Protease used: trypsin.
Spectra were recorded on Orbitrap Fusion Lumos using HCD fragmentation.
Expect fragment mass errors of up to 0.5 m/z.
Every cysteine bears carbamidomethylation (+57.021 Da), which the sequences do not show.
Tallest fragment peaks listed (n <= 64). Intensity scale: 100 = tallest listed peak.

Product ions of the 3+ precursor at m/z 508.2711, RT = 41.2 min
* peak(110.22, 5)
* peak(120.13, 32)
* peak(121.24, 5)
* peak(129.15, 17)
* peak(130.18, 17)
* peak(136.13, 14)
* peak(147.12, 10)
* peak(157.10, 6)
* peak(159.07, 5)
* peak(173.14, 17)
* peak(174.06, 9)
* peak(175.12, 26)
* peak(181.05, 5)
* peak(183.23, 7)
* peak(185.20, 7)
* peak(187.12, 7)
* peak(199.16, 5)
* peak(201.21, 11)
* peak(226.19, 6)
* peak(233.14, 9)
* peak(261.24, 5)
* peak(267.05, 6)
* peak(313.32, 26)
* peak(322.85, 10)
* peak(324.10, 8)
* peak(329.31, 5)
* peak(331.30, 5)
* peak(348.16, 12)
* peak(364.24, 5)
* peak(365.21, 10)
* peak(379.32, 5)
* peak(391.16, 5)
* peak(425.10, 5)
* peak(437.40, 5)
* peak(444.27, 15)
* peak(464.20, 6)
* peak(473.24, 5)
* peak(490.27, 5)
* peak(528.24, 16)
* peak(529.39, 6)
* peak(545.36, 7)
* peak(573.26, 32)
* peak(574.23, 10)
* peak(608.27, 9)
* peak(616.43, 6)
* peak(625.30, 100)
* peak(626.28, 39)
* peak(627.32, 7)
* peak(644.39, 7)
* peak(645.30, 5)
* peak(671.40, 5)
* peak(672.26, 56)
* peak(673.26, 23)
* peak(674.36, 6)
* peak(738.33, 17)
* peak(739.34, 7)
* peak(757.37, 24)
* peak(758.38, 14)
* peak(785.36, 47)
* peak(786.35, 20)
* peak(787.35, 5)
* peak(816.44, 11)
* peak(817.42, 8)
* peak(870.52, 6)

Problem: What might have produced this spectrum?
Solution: TARDEVILPYW(+3.99)R
Conf.: 90%

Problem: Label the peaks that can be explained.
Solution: 625.30 y4 | 672.26 b6 | 785.36 b7 | 626.28 y4+i | 573.26 b5 | 313.32 y4(2+) | 175.12 y1 | 673.26 b6+i | 786.35 b7+i | 738.33 y5 | 173.14 b2 | 528.24 y3 | 444.27 b4 | 136.13 immonium Y | 348.16 y2-NH3 | 574.23 b5+i | 365.21 y2 | 608.27 y4-NH3 | 739.34 y5+i | 183.23 y2(2+) | 529.39 y3+i | 157.10 y1-H2O | 329.31 b3

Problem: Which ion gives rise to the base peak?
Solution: The ion y4 accounts for m/z 625.30: the last 4 residues (PYWR), charge 1+.

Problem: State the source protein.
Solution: Adenylosuccinate lyase (purB, P0AB89), residues 137 to 148.

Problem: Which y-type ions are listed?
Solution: y1, y2, y3, y4 and y5.

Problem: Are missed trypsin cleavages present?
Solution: The sequence shows 1: after R3.